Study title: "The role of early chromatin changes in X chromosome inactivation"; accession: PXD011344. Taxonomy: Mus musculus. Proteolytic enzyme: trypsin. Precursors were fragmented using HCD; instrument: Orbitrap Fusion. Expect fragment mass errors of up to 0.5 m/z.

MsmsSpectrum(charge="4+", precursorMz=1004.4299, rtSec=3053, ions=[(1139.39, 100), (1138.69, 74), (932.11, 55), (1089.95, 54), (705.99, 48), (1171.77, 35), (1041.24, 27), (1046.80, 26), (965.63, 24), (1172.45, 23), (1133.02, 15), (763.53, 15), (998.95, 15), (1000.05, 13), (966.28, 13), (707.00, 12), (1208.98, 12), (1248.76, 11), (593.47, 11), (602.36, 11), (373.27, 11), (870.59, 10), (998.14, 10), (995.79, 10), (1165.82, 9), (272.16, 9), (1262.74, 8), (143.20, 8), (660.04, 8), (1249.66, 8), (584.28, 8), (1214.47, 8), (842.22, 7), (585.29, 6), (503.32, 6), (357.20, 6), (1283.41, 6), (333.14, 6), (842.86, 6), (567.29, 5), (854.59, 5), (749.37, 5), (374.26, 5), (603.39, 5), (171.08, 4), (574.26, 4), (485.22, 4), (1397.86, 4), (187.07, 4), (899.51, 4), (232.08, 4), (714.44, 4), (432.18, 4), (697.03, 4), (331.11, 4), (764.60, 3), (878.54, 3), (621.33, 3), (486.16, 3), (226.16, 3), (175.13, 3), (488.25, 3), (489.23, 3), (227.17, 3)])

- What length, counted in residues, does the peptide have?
  37 amino acid residues.

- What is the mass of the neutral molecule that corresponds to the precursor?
  The calculation (m/z − 1.00728) × 4 returns 4013.690 Da.

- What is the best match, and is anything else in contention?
  GLTCQVFEQDTPGDERTGPEDVDDPQHCSGSPEDTPR (high)

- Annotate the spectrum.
  - 143.20: a2
- 171.08: b2
- 175.13: y1
- 187.07: y3++
- 272.16: y2 or b3
- 357.20: b4-H2O
- 373.27: y3
- 485.22: b5-H2O
- 488.25: y4
- 503.32: b5
- 574.26: a6
- 584.28: b6-H2O
- 593.47: y11++
- 602.36: b6
- 603.39: b6 M+1
- 705.99: y13++
- 714.44: y6
- 749.37: b7
- 763.53: y14++
- 842.22: y23+++
- 870.59: y16++
- 878.54: b8
- 899.51: y25+++
- 932.11: y26+++
- 965.63: y27+++
- 998.14: y28-H2O+++ or y28-NH3+++
- 1041.24: y19++
- 1046.80: y29+++
- 1089.95: y30+++
- 1138.69: b21++ or y31+++
- 1171.77: y32+++
- 1248.76: y34+++ or b35+++
- 1262.74: y23++